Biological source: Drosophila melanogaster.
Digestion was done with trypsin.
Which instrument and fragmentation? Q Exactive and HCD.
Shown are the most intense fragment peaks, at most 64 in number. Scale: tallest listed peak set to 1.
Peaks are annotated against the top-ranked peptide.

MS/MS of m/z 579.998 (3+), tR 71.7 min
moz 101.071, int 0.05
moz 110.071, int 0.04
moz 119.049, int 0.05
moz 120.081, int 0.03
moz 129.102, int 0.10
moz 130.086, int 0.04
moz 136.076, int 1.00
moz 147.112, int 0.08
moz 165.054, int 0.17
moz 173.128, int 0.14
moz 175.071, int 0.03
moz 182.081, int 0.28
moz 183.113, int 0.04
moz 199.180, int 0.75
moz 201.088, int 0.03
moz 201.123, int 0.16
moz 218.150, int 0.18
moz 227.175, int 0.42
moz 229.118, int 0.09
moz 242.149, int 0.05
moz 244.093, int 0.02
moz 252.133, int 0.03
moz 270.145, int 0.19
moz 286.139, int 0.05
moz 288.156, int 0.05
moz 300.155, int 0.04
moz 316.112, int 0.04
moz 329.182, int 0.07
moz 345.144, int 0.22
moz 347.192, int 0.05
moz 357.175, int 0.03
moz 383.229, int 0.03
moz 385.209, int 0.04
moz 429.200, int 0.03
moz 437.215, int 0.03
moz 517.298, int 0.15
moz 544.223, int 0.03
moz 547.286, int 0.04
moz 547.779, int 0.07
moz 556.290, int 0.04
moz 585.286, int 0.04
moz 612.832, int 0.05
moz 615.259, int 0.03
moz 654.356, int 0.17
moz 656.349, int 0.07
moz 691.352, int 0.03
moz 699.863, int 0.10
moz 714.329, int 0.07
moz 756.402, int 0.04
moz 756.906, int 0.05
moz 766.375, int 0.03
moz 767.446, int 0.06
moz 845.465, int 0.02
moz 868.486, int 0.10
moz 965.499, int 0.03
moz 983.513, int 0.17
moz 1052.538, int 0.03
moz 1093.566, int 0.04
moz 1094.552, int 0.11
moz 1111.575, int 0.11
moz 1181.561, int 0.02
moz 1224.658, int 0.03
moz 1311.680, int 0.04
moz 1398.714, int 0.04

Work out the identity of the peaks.
147.112 [y1]; 218.150 [y2]; 347.192 [y3]; 517.298 [y5]; 654.356 [y6]; 767.446 [y7]; 868.486 [y8]; 983.513 [y9]; 1111.575 [y10]; 556.290 [y10++]; 1224.658 [y11]; 612.832 [y11++]; 1311.680 [y12]; 656.349 [y12++]; 1398.714 [y13]; 699.863 [y13++]; 756.402 [y14++]; 227.175 [b2]; 129.102 [y1-H2O]; 130.086 [y1-NH3]; 201.123 [y2-NH3]; 329.182 [y3-H2O]; 965.499 [y9-H2O]; 1093.566 [y10-H2O]; 1094.552 [y10-NH3]; 547.286 [y10-H2O++]; 547.779 [y10-NH3++]; 691.352 [y13-NH3++]; 199.180 [a2]; 175.071 [internal SS]; 201.088 [internal EA]; 242.149 [internal LQ]; 244.093 [internal QD]; 270.145 [internal ISS-H2O]; 288.156 [internal ISS]; 300.155 [internal GIE]; 357.175 [internal LQD]; 437.215 [internal HGIE]; 101.071 [Imm-Q]; 110.071 [Imm-H]; 756.906 [y14++ iso1]

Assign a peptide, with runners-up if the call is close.
ILISSLQDTLHGIEAK
Confidence: firm, 99%
Not ruled out: none

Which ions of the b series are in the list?
b2.

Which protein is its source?
Cleavage and polyadenylation specificity factor subunit 6 (Cpsf6, Q9VSH4), residues 502 to 517.

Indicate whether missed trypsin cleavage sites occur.
Zero.